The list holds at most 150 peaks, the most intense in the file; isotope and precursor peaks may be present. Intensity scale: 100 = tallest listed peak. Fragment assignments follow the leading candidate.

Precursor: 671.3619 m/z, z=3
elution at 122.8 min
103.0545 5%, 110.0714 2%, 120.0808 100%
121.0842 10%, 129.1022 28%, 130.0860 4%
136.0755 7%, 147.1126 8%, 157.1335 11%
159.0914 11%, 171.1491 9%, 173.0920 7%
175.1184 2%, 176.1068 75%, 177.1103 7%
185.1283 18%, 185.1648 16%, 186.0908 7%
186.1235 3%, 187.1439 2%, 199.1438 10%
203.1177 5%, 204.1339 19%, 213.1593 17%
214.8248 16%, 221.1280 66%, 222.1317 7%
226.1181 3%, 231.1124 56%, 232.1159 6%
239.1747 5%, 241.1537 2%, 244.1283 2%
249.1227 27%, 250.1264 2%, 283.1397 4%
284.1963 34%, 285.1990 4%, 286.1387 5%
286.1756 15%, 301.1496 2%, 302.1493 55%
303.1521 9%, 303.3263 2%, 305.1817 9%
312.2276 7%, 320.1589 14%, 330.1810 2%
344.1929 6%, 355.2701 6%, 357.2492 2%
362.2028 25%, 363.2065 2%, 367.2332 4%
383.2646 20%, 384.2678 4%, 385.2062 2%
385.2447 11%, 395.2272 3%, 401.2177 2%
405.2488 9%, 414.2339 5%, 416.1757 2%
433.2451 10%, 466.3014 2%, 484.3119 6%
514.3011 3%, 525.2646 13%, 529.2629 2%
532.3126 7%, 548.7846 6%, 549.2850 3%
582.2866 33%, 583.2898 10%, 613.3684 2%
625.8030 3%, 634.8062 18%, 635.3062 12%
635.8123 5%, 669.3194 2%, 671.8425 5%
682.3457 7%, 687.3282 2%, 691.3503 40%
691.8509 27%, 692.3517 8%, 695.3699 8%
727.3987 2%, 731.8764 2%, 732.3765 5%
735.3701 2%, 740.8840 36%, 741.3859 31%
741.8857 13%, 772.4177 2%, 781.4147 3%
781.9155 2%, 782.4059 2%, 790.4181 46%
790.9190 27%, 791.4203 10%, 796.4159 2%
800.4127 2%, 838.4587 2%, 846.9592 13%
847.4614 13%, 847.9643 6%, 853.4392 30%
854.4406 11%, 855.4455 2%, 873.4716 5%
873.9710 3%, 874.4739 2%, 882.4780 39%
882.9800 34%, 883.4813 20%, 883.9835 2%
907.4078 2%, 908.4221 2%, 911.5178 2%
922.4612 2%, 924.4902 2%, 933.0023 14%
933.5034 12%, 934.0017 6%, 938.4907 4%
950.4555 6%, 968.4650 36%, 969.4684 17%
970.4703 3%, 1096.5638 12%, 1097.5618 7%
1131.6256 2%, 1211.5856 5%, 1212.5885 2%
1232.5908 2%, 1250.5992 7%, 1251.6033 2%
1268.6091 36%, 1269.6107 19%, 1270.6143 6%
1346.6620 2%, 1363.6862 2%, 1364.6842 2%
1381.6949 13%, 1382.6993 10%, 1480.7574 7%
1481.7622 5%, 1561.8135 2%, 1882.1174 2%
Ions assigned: 147.1126 (y1 +K); 204.1339 (y2 +G); 305.1817 (y3 +T); 362.2028 (y4 +G); 525.2646 (y5 +Y); 582.2866 (y6 +G); 695.3699 (y7 +I); 796.4159 (y8 +T); 853.4392 (y9 +G); 968.4650 (y10 +N[Deamidated]); 1096.5638 (y11 +K); 548.7846 (y11++); 1211.5856 (y12 +D); 1268.6091 (y13 +G); 634.8062 (y13++); 1381.6949 (y14 +I); 691.3503 (y14++); 1480.7574 (y15 +V); 740.8840 (y15++); 790.4181 (y16++ +V); 846.9592 (y17++ +L); 882.4780 (y18++ +A); 933.0023 (y19++ +T); 249.1227 (b2 +FT); 320.1589 (b3 +A); 433.2451 (b4 +L); 532.3126 (b5 +V); 129.1022 (y1-H2O); 130.0860 (y1-NH3); 186.1235 (y2-H2O); 344.1929 (y4-H2O); 173.0920 (y4-NH3++); 950.4555 (y10-H2O); 1250.5992 (y13-H2O); 625.8030 (y13-H2O++); 1363.6862 (y14-H2O); 682.3457 (y14-H2O++); 731.8764 (y15-H2O++); 732.3765 (y15-NH3++); 1561.8135 (y16-H2O); 781.4147 (y16-H2O++); 873.4716 (y18-H2O++); 231.1124 (b2-H2O); 302.1493 (b3-H2O); 514.3011 (b5-H2O); 613.3684 (b6-H2O); 221.1280 (a2); 405.2488 (a4); 157.1335 (int. AL-CO); 171.1491 (int. VV-CO); 185.1283 (int. AL); 185.1648 (int. LV-CO); 199.1438 (int. VV); 213.1593 (int. LV); 244.1283 (int. DK); 284.1963 (int. ALV); 286.1387 (int. IGD); 286.1756 (int. TAL); 301.1496 (int. GDK); 312.2276 (int. LVV); 383.2646 (int. ALVV); 385.2062 (int. VIGD); 385.2447 (int. TALV); 414.2339 (int. IGDK); 416.1757 (int. GDKN[Deamidated]); 120.0808 (imm F); 136.0755 (imm Y); 121.0842 (imm F isotope); 222.1317 (a2 isotope); 232.1159 (b2-H2O isotope); 250.1264 (b2 isotope); 285.1990 (int. ALV isotope); 303.1521 (b3-H2O isotope); 363.2065 (y4 isotope); 384.2678 (int. ALVV isotope); 549.2850 (y11++ isotope); 583.2898 (y6 isotope); 635.3062 (y13++ isotope); 635.8123 (y13++ 2nd isotope); 691.8509 (y14++ isotope); 692.3517 (y14++ 2nd isotope); 741.3859 (y15++ isotope); 741.8857 (y15++ 2nd isotope); 781.9155 (y16-H2O++ isotope); 790.9190 (y16++ isotope); 791.4203 (y16++ 2nd isotope); 847.4614 (y17++ isotope); 847.9643 (y17++ 2nd isotope); 854.4406 (y9 isotope); 855.4455 (y9 2nd isotope); 873.9710 (y18-H2O++ isotope); 874.4739 (y18-H2O++ 2nd isotope); 882.9800 (y18++ isotope); 883.4813 (y18++ 2nd isotope); 883.9835 (y18++ 3rd isotope); 933.5034 (y19++ isotope); 934.0017 (y19++ 2nd isotope); 969.4684 (y10 isotope); 970.4703 (y10 2nd isotope); 1097.5618 (y11 isotope); 1212.5885 (y12 isotope); 1251.6033 (y13-H2O isotope); 1269.6107 (y13 isotope); 1270.6143 (y13 2nd isotope); 1364.6842 (y14-H2O isotope); 1382.6993 (y14 isotope); 1481.7622 (y15 isotope)
Proposed sequence: FTALVVIGDKN[Deamidated]GTIGYGTGK (very strong, 99%)
Modifications: deamidation on N11 | Monoisotopic mass: 2011.0626 Da | Error: +0.6 ppm | Share of listed intensity explained: 87% | Precursor neutral mass: 2011.064 Da

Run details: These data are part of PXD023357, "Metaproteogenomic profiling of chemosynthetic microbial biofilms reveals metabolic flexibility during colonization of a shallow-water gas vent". Experimental condition: organism: microbial mat metagenome (Epsilon- and Gammaproteobacteria); material: filamentous microbial biofilm; setting: shallow-water marine gas vent, about 3 m depth; extract: total protein, Laemmli buffer and urea, in-gel trypsin digest; method: label-free nanoLC-MS/MS, C18, Q Exactive HF, data-dependent acquisition. For digestion, trypsin was used.